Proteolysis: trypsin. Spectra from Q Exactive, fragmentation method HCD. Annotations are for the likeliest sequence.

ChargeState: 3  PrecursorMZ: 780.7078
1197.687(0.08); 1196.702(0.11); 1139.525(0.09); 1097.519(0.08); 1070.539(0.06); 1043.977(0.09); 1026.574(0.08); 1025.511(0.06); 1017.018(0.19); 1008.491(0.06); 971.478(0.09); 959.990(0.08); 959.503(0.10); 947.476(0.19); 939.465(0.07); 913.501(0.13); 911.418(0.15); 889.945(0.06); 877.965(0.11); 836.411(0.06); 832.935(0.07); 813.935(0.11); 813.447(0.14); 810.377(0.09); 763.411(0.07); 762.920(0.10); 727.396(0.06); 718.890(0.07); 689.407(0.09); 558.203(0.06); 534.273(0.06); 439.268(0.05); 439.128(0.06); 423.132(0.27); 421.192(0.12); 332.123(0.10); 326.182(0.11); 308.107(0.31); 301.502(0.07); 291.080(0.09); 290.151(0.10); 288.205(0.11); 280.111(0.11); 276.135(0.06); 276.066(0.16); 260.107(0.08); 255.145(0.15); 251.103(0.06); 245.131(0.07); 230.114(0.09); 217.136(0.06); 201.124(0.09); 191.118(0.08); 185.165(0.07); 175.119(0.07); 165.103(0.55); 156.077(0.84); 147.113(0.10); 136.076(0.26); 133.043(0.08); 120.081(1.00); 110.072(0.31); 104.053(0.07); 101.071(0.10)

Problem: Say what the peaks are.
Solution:
y1 +H 156.077
y2 +V 255.145
y3 +A 326.182
y4 +L 439.268
y6 +HL 689.407
y8 +SH 913.501
y9 +L 1026.574
y11 +GL 1196.702
y13++ +EQ 727.396
y14++ +A 762.920
y15++ +T 813.447
y16++ +E 877.965
y17++ +Y 959.503
y18++ +D 1017.018
b2 +FC(cam) 308.107
b3 +D 423.132
y13-NH3++ 718.890
y18-NH3++ 1008.491
a2 280.111
internal LS 201.124
internal C(cam)D 276.066
internal C(cam)DY 439.128
imm. Q 101.071
imm. H 110.072
imm. F 120.081
imm. C(cam) 133.043
imm. Y 136.076

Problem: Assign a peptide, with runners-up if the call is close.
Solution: FC(cam)DYETAEQGLLSHHLLAVH
Confidence in the match: 0.99

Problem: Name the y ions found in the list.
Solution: y1, y2, y3, y4, y6, y8, y9, y11, y13, y14, y15, y16, y17 and y18.

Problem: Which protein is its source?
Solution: Zinc finger protein X-linked (ZFX, F1NQX8, Gallus gallus), residues 512 to 531; the same sequence is also encoded elsewhere (other genes: 1).

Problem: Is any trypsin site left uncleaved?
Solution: None were missed.

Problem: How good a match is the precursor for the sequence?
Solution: The mass error is +0.5 ppm, as the calculated m/z is 780.7074.